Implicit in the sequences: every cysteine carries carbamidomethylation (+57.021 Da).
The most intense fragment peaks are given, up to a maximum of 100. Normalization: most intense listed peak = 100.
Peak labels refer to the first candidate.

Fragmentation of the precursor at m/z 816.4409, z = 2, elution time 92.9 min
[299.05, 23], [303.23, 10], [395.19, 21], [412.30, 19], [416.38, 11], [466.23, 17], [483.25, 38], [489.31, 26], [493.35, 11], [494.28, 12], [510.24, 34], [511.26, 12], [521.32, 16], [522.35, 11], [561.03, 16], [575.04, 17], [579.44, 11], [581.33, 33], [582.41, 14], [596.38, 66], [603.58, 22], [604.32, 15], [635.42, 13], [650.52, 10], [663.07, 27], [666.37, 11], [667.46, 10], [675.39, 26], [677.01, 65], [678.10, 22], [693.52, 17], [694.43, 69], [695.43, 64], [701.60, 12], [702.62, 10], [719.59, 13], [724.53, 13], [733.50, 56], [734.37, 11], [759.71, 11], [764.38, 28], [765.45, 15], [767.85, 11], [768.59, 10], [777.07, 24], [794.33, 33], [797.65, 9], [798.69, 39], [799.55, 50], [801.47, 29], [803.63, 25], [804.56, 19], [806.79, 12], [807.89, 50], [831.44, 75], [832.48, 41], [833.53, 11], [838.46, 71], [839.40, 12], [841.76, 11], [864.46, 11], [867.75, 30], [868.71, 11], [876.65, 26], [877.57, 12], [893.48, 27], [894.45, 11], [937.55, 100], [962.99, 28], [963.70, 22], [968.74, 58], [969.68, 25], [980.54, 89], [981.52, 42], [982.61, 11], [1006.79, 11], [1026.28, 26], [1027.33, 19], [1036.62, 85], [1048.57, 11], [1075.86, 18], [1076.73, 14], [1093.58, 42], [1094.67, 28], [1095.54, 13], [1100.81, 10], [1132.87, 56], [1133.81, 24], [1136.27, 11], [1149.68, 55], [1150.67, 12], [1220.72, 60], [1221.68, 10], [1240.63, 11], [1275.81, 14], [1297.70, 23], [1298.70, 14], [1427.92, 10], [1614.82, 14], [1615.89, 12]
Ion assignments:
937.55 → y(8)
1036.62 → y(9)
838.46 → y(7)
596.38 → b(6)
1220.72 → y(11)
1149.68 → y(10)
807.89 → precursor-H2O^2
483.25 → b(5)
675.39 → y(6)
489.31 → y(4)
299.05 → b(3)
395.19 → b(4)-NH3
412.30 → b(4)
466.23 → b(5)-NH3
604.32 → y(5)
724.53 → y(13)^2
839.40 → y(7) iso1
1150.67 → y(10) iso1
579.44 → b(6)-NH3
303.23 → y(2)
1221.68 → y(11) iso1
Assignment: [Delta:H(2)C(2)]-SANIALVVYADGEKR
Reliability: 0.60
Neutral mass: 1630.867 Da

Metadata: The material is from Staphylococcus aureus subsp. aureus str. Newman. Enzyme used for proteolysis: trypsin. The experiment used CID for fragmentation. Fragment m/z values are accurate only to about 0.5.